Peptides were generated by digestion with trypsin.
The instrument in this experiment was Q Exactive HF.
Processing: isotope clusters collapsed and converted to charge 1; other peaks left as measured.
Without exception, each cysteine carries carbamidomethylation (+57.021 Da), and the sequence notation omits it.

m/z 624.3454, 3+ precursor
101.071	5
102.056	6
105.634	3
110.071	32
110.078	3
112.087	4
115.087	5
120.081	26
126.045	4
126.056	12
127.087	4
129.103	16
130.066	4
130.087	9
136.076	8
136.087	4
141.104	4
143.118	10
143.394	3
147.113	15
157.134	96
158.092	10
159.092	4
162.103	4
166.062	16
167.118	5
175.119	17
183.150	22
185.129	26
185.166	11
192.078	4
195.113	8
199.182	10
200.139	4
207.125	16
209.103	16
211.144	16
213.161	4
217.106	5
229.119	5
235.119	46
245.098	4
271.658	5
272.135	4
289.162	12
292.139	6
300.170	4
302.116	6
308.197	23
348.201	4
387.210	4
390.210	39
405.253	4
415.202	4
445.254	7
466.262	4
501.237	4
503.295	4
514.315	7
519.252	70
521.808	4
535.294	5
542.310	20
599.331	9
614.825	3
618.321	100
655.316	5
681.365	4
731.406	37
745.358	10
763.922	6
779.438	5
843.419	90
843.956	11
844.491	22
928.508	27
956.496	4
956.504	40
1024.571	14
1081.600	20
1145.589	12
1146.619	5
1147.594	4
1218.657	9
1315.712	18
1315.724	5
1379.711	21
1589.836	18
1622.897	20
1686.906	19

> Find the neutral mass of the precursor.
1870.014 Da, the result of (m/z minus 1.00728) times 3.

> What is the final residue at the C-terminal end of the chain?
Arginine (R)

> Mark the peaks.
102.056 -> E immonium | 110.071 -> H immonium | 112.087 -> R-17 immonium | 157.134 -> a2 | 158.092 -> y1-17 | 167.118 -> b2-18 | 175.119 -> y1 | 183.150 -> internal LP-28 | 185.129 -> b2 | 185.166 -> internal LV-28 | 195.113 -> internal PP | 207.125 -> internal PH-28 | 211.144 -> internal LP | 213.161 -> internal LV | 229.119 -> internal VE | 235.119 -> internal PH | 245.098 -> internal PM(ox) | 272.135 -> y3-17 | 289.162 -> y3 | 292.139 -> internal PHG | 302.116 -> internal GPM(ox) | 308.197 -> internal LPP | 348.201 -> internal LPH | 390.210 -> y4 | 405.253 -> internal PPLP | 415.202 -> internal GPM(ox)I | 445.254 -> internal PLPH | 501.237 -> y5-18 | 519.252 -> y5 | 542.310 -> internal PPLPH | 599.331 -> internal PPLPHG | 618.321 -> y6 | 731.406 -> y7 | 843.956 -> y16(2+) | 844.491 -> y8 | 1081.600 -> y11-64 | 1145.589 -> y11 | 1218.657 -> y12-64 | 1315.712 -> y13-64 | 1379.711 -> y13 | 1589.836 -> y15 | 1622.897 -> y16-64 | 1686.906 -> y16

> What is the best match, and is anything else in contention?
ALPPLPHGPM(ox)ILVETGGR (prob. 0.99)

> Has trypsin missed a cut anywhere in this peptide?
None present.

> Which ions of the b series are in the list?
b2.